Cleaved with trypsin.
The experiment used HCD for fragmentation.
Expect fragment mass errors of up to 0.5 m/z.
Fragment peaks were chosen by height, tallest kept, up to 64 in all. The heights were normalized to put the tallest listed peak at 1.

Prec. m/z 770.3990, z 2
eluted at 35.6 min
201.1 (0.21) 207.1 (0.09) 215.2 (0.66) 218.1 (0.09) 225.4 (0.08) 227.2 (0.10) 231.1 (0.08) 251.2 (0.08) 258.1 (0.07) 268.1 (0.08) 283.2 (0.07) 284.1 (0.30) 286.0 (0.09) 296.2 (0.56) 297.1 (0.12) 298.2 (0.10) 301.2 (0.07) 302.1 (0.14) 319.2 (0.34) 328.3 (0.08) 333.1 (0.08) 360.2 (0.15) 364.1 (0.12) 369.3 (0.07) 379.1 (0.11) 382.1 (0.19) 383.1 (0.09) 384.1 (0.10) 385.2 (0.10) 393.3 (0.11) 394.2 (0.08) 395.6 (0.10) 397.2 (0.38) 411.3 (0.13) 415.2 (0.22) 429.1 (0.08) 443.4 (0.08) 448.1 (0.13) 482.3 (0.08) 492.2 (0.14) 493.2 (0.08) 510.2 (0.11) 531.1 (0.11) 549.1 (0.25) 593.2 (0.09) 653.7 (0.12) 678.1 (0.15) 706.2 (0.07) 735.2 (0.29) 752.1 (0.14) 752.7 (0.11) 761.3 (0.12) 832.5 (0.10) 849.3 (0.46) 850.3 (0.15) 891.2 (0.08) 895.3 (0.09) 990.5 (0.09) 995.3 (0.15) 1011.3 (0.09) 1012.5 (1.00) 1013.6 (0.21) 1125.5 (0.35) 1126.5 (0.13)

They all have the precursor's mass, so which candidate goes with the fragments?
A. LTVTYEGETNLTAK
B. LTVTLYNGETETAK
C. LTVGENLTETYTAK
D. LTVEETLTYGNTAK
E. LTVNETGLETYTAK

B, that is, LTVTLYNGETETAK. Matched ions (b and y): 5 for A, 11 for B, 4 for C, 6 for D and 5 for E.

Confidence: secure
Fragment ions: y2-NH3+ (201.1); b2+ (215.2); y2+ (218.1); a3+ (286.0); b3-H2O+ (296.2); y3-H2O+ (301.2); y3-NH3+ (302.1); y3+ (319.2); b4-H2O+ (397.2); b4+ (415.2); y4+ (448.1); b5-H2O+ (510.2); y5+ (549.1); y6+ (678.1); y7+ (735.2); precursor-H2O++ (761.3); y8+ (849.3); y8+ iso1 (850.3); y9+ (1012.5); y9+ iso1 (1013.6); y10+ (1125.5); y10+ iso1 (1126.5)